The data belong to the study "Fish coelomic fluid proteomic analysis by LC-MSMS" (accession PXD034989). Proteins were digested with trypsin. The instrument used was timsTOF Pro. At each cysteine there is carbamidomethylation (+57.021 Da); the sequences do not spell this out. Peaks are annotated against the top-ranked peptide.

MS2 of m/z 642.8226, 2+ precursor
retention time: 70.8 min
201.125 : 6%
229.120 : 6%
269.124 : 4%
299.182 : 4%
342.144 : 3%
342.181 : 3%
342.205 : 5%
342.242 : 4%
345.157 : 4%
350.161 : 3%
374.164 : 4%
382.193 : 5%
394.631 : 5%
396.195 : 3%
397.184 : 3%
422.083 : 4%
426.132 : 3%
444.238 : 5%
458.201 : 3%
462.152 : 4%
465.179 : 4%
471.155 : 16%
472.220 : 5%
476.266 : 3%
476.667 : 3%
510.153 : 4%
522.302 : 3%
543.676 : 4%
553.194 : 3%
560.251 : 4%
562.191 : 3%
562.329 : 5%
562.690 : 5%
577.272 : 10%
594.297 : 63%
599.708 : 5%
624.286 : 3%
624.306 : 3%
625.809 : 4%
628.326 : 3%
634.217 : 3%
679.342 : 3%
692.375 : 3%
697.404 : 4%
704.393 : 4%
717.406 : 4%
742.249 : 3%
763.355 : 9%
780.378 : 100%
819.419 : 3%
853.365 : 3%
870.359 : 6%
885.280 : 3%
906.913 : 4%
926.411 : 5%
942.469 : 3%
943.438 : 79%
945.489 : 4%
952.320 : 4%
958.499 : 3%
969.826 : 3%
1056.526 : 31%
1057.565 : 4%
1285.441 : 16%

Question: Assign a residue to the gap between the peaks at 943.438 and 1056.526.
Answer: For a gap of 113.088, the match is leucine or isoleucine (L/I), with residue mass 113.084.

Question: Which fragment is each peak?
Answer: {"594.297": "y(4)", "780.378": "y(5)", "943.438": "y(6)", "472.220": "y(6)++", "1056.526": "y(7)", "229.120": "b(2)", "342.205": "b(3)", "577.272": "y(4)-NH3", "763.355": "y(5)-NH3", "926.411": "y(6)-NH3", "201.125": "a(2)"}

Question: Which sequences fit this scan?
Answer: DLLYWYQQR
Est. probability: 99%

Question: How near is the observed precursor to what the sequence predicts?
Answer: The calculated m/z is 642.8222, so the error is +0.6 ppm.

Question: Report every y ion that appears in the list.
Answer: y4, y5, y6 and y7.

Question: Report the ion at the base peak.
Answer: The peak at m/z 780.378 is assigned to y(5), which represents the last 5 residues (WYQQR), charge 1+.

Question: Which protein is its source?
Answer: Ig-like domain-containing protein (A0A8D0DFX8, Sander lucioperca), residues 55 to 63.